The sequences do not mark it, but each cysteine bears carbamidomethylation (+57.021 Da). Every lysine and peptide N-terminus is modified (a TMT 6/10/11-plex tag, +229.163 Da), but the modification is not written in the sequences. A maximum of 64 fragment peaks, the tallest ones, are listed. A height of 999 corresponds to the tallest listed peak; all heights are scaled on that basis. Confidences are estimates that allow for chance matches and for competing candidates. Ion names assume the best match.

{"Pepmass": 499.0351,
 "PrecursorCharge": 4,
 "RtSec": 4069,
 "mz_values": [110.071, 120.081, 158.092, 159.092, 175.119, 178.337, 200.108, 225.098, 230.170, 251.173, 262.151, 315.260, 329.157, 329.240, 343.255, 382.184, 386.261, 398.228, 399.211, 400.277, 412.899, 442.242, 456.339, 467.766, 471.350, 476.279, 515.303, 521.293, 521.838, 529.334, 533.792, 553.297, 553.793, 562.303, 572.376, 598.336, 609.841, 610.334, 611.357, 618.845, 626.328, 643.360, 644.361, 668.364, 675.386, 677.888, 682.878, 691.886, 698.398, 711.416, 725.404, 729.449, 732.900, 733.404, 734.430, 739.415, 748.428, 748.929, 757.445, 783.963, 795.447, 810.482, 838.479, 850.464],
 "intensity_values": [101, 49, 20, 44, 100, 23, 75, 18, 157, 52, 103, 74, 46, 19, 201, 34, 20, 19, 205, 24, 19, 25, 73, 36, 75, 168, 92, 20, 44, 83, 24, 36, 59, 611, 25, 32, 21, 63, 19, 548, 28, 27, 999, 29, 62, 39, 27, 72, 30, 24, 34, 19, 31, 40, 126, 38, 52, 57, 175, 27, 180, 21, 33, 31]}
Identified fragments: 175.119 [y1 +R], 262.151 [y2 +S], 399.211 [y3 +H], 200.108 [y3²⁺], 611.357 [y5 +LV], 698.398 [y6 +S], 795.447 [y7 +P], 398.228 [y7²⁺], 476.279 [y8²⁺ +R], 533.792 [y9²⁺ +D], 562.303 [y10²⁺ +G], 618.845 [y11²⁺ +L], 412.899 [y11³⁺], 675.386 [y12²⁺ +I], 732.900 [y13²⁺ +D], 343.255 [b1 +I], 529.334 [b2 +W], 644.361 [b3 +D], 757.445 [b4 +I], 691.886 [b10²⁺], 748.428 [b11²⁺ +L], 158.092 [y1-NH3], 382.184 [y3-NH3], 467.766 [y8-NH3²⁺], 553.297 [y10-H2O²⁺], 553.793 [y10-NH3²⁺], 609.841 [y11-H2O²⁺], 610.334 [y11-NH3²⁺], 682.878 [b10-H2O²⁺], 315.260 [a1], 729.449 [a4], 225.098 [int. HS], 329.157 [int. GDR], 442.242 [int. LGDR], 110.071 [immonium H], 159.092 [immonium W], 230.170 [whole tag], 733.404 [y13²⁺ M+1], 748.929 [b11²⁺ M+1]
Hits:
#1 IWDILGDRPSLVHSR (secure)
Formula: C87[13C]4H146N25[15N]O24
Calculated mass: 1992.1108 Da
Precursor mass error: +0.3 ppm
Matched intensity: 82%
Protein: Periodic tryptophan protein 1 homolog (PWP1, Q13610)
Location: 412-426
Protein's organism: Homo sapiens

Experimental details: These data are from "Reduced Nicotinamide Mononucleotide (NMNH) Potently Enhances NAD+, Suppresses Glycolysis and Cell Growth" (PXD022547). The biological material was derived from Homo sapiens. Proteins extracted in 8 M urea, reduced, alkylated, trypsin digested 14 h, TMT sixplex labelled, pooled, desalted, HPLC fractionated; nano-LC-MS/MS on Orbitrap Fusion Lumos in data-dependent acquisition. Conditions of this sample: material: cultured cells. For digestion, trypsin was used. The instrument in this experiment was Orbitrap Fusion Lumos; ions were fragmented by HCD.